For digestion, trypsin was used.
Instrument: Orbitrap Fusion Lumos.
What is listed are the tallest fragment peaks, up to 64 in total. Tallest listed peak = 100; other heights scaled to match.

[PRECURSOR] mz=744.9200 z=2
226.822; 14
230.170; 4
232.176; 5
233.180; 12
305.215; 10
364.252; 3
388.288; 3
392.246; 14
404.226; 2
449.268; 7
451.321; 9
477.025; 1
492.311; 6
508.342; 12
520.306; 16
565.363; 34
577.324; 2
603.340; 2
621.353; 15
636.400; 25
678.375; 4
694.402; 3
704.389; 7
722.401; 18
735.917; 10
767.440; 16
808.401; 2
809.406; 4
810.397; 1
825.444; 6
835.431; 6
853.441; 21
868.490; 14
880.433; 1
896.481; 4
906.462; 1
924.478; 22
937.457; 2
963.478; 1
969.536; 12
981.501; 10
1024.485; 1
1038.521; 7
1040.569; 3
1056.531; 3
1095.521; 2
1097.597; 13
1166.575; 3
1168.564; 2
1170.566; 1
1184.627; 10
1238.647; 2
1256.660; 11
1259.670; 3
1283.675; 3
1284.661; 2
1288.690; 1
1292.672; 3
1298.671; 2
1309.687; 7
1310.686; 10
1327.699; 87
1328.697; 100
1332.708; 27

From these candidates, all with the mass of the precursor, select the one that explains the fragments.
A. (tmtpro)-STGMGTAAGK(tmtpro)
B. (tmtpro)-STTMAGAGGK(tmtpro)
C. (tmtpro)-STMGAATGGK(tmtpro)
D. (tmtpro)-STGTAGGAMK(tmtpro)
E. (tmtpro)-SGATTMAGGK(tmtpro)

Candidate E.

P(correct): 99%
Peaks accounted for: 305.215 [intact tag]; 364.252 [a1]; 392.246 [b1]; 449.268 [b2]; 451.321 [y1]; 492.311 [a3]; 508.342 [y2]; 520.306 [b3]; 565.363 [y3]; 603.340 [b4-H2O]; 621.353 [b4]; 636.400 [y4]; 694.402 [a5]; 704.389 [b5-H2O]; 722.401 [b5]; 735.917 [prec-H2O²⁺]; 767.440 [y5]; 825.444 [a6]; 835.431 [b6-H2O]; 853.441 [b6]; 868.490 [y6]; 896.481 [a7]; 906.462 [b7-H2O]; 924.478 [b7]; 969.536 [y7]; 981.501 [b8]; 1038.521 [b9]; 1040.569 [y8]; 1097.597 [y9]